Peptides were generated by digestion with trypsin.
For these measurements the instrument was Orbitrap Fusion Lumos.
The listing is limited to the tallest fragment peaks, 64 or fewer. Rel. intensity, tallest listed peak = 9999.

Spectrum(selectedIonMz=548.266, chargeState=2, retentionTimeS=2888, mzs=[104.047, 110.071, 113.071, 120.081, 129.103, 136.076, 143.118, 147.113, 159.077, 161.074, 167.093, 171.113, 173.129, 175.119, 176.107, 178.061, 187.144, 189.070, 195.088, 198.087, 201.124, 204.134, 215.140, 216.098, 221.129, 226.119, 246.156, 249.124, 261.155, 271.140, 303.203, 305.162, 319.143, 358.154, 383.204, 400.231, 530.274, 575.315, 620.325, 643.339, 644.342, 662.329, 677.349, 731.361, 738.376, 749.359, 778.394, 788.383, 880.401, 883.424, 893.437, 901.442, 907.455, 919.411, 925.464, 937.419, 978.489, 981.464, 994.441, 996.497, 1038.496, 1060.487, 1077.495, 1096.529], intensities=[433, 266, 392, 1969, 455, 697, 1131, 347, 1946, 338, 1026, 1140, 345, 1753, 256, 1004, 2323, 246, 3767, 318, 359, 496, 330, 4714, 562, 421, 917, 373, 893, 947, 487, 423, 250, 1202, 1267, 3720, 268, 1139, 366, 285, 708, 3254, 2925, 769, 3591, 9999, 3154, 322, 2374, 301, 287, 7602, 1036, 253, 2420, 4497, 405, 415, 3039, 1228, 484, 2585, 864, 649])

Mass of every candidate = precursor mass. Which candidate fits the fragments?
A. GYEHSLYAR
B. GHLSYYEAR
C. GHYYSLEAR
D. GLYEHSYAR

C, i.e. GHYYSLEAR.

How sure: 99%
Explained peaks: 901.44 = y7 | 195.09 = b2 | 738.38 = y6 | 175.12 = y1 | 358.15 = b3 | 575.32 = y5 | 167.09 = a2 | 246.16 = y2 | 136.08 = imm Y | 1038.50 = y8 | 883.42 = y7-H2O | 110.07 = imm H
Likely co-fragmented peptide: VAFTGSTEVGK, charge 2, m/z 548.29; its peaks: 147.11 = y1 | 171.11 = b2 | 204.13 = y2 | 303.20 = y3 | 620.33 = y6 | 677.35 = y7 | 778.39 = y8 | 925.46 = y9 | 996.50 = y10